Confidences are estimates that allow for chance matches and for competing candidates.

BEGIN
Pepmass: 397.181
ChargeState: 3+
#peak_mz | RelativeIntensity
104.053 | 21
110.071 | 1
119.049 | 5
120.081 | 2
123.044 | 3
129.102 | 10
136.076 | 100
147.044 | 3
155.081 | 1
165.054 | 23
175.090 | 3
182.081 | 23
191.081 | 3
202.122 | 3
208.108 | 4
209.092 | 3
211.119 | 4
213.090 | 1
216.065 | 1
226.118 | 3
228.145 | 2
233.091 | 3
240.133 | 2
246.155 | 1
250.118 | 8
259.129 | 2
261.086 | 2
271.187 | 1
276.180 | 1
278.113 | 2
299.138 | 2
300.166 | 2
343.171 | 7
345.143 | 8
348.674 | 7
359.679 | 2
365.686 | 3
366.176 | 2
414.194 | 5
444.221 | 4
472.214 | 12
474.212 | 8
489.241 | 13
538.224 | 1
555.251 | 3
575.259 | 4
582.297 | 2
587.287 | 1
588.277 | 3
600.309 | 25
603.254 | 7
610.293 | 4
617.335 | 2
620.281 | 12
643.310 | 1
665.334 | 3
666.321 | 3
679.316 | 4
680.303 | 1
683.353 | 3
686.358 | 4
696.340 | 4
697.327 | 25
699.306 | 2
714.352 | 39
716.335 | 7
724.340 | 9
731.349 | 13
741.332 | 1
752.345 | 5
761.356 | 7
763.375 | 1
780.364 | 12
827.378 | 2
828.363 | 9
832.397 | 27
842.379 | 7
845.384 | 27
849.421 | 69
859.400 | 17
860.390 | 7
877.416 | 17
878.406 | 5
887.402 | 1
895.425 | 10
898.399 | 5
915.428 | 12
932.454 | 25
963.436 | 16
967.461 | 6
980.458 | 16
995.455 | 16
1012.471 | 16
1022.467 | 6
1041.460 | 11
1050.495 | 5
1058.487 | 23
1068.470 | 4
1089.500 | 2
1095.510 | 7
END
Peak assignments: [(182.081, "y1"), (345.143, "y2"), (587.287, "y4"), (1058.487, "y8"), (474.212, "b4"), (603.254, "b5"), (731.349, "b6"), (366.176, "b6++"), (845.384, "b7"), (1041.460, "y8-NH3"), (827.378, "b7-H2O"), (828.363, "b7-NH3"), (414.194, "b7-H2O++"), (175.090, "a2"), (575.259, "a5"), (343.171, "internal ARD"), (472.214, "internal ARDE"), (104.053, "Imm-M"), (136.076, "Imm-Y")]
Best hit: MARDEKNYY
Confidence in the match: high, 99%
Chemical formula: C51H76N14O17S
Theoretical neutral mass: 1188.5234 Da
Source protein: Nucleolar protein 16 (NOP16, Q9Y3C1)
Precursor neutral mass: 1188.521 Da
Stretches of unproven order: A2-D4

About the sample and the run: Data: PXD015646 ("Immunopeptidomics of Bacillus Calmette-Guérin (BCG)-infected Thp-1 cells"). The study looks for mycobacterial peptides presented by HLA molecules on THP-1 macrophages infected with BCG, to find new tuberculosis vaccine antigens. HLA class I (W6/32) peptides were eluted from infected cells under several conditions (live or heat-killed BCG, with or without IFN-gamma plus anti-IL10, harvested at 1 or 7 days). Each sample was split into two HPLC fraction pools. Proteolytic digestion was not part of the sample preparation. Acquisition was done on Orbitrap Fusion Lumos.